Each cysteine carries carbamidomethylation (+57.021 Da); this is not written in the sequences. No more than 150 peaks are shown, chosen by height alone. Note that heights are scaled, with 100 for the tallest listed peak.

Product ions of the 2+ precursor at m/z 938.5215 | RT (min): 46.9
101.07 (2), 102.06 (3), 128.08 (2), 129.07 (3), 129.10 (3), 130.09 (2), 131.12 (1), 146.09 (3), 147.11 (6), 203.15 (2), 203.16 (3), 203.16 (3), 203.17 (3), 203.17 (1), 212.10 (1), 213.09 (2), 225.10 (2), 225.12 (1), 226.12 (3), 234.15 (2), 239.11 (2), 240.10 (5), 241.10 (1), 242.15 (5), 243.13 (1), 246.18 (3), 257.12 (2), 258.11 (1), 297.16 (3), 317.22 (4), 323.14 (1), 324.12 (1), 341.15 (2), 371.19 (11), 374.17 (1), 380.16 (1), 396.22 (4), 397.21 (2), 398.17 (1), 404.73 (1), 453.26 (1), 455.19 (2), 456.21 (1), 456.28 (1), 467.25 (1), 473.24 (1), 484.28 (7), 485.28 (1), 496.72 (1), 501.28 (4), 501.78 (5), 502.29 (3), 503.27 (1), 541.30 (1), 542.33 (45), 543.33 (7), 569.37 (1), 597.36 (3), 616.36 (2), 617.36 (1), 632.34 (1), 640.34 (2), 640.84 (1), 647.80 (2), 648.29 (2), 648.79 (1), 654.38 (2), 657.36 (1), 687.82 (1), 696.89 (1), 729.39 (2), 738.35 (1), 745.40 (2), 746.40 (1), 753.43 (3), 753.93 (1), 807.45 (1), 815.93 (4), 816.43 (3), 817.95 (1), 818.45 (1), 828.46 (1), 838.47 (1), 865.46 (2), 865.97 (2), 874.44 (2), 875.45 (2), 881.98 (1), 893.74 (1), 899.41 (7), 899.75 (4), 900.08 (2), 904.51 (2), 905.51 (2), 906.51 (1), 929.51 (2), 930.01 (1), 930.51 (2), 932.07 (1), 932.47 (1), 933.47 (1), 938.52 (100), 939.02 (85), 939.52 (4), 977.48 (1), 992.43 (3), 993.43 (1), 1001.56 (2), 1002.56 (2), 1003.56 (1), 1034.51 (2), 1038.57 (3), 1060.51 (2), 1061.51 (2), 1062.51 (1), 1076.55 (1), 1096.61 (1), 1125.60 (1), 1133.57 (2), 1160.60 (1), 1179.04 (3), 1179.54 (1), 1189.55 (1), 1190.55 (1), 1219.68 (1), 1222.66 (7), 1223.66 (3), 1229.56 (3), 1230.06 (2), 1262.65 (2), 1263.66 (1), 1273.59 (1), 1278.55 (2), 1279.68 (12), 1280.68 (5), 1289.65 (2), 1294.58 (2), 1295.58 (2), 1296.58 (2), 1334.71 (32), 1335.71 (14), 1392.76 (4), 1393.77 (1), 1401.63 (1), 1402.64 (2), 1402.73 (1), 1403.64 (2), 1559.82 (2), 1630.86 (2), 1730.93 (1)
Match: LQELLGPSPQRDPQAVK, 99%
Modifications: none | Molecular formula: C82H138N24O26 | Neutral mass: 1875.028 Da
Labelled peaks: 101.07 [imm Q]; 102.06 [imm E]; 129.10 [y1-H2O]; 130.09 [y1-NH3]; 147.11 [y1]; 213.09 [int DP]; 225.12 [b2-NH3]; 226.12 [int PQ]; 240.10 [int QE-H2O]; 241.10 [int QE-H2O 13C]; 242.15 [b2]; 243.13 [int EL]; 246.18 [y2]; 258.11 [int QE]; 297.16 [int PQA]; 317.22 [y3]; 341.15 [int DPQ]; 371.19 [b3]; 396.22 [int PQAV]; 456.28 [a4]; 467.25 [b4-NH3]; 484.28 [b4]; 485.28 [b4 13C]; 542.33 [y5]; 543.33 [y5 13C]; 569.37 [a5]; 597.36 [b5]; 640.34 [y12++]; 640.84 [y12++ 13C]; 654.38 [b6]; 657.36 [y6]; 696.89 [y13++]; 753.43 [y14++]; 753.93 [y14++ 13C]; 815.93 [b15++]; 816.43 [b15++ 13C]; 817.95 [y15++]; 818.45 [y15++ 13C]; 838.47 [b8]; 865.46 [b16++]; 865.97 [b16++ 13C]; 881.98 [y16++]; 929.51 [parent-H2O++]; 930.01 [parent-H2O++ 13C]; 930.51 [parent-H2O++ 13C2]; 938.52 [parent++]; 939.02 [parent++ 13C]; 939.52 [parent++ 13C2]; 1038.57 [y9]; 1125.60 [y10]; 1219.68 [b11]; 1222.66 [y11]; 1223.66 [y11 13C]; 1262.65 [y12-NH3]; 1263.66 [y12-NH3 13C]; 1279.68 [y12]; 1280.68 [y12 13C]; 1334.71 [b12]; 1335.71 [b12 13C]; 1392.76 [y13]; 1393.77 [y13 13C]; 1559.82 [b14]; 1630.86 [b15]

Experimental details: Organism of origin: Homo sapiens. Experimental condition: strain: U2OS; material: cells; method: Q Exactive HF. Protease for the digest: trypsin. Fragment ions were generated by HCD.